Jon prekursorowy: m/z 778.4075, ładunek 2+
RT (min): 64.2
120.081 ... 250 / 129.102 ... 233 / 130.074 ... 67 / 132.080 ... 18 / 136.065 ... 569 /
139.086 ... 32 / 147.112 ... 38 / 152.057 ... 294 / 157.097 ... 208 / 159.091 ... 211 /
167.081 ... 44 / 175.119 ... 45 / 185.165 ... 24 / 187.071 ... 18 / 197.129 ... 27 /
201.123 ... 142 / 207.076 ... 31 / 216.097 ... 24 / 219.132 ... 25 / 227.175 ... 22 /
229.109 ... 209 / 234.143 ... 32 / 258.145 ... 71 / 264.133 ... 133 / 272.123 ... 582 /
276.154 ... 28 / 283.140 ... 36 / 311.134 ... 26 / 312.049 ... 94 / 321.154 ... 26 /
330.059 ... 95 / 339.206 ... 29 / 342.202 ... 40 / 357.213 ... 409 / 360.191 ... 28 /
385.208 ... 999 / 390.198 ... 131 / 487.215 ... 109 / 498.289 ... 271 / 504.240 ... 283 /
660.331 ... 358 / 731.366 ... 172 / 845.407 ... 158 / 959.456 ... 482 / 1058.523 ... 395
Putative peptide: [Carbamyl]-LDILVNNAGVNNEK (confidence 0.90)
Mods: carbamylation on the N-terminus
Chemical formula: C65H110N20O24
Calculated monoisotopic mass: 1554.8002 Da
Error: +0.2 ppm
Protein match: 15-hydroxyprostaglandin dehydrogenase [NAD(+)] (HPGD, P15428)
Taxon: Homo sapiens
Peak identities:
120.081 ... 250 ? / 129.102 ... 233 a1 / 130.074 ... 67 ? / 132.080 ... 18 ? / 136.065 ... 569 ? /
139.086 ... 32 ? / 147.112 ... 38 y1 / 152.057 ... 294 ? / 157.097 ... 208 b1 / 159.091 ... 211 ? /
167.081 ... 44 ? / 175.119 ... 45 ? / 185.165 ... 24 ? / 187.071 ... 18 ? / 197.129 ... 27 ? /
201.123 ... 142 ? / 207.076 ... 31 ? / 216.097 ... 24 ? / 219.132 ... 25 ? / 227.175 ... 22 int(IL) /
229.109 ... 209 ? / 234.143 ... 32 ? / 258.145 ... 71 y2-H2O / 264.133 ... 133 ? / 272.123 ... 582 b2 /
276.154 ... 28 y2 / 283.140 ... 36 ? / 311.134 ... 26 ? / 312.049 ... 94 ? / 321.154 ... 26 ? /
330.059 ... 95 ? / 339.206 ... 29 ? / 342.202 ... 40 int(DIL) / 357.213 ... 409 a3 / 360.191 ... 28 ? /
385.208 ... 999 b3 / 390.198 ... 131 y3 / 487.215 ... 109 y4-NH3 / 498.289 ... 271 b4 / 504.240 ... 283 y4 /
660.331 ... 358 y6 / 731.366 ... 172 y7 / 845.407 ... 158 y8 / 959.456 ... 482 y9 / 1058.523 ... 395 y10

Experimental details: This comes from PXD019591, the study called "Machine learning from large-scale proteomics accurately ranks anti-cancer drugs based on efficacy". In terms of species, the sample is from Homo sapiens. The sample: material: cancer cell line. Digestion of the proteins employed trypsin. Data acquired on Q Exactive Plus.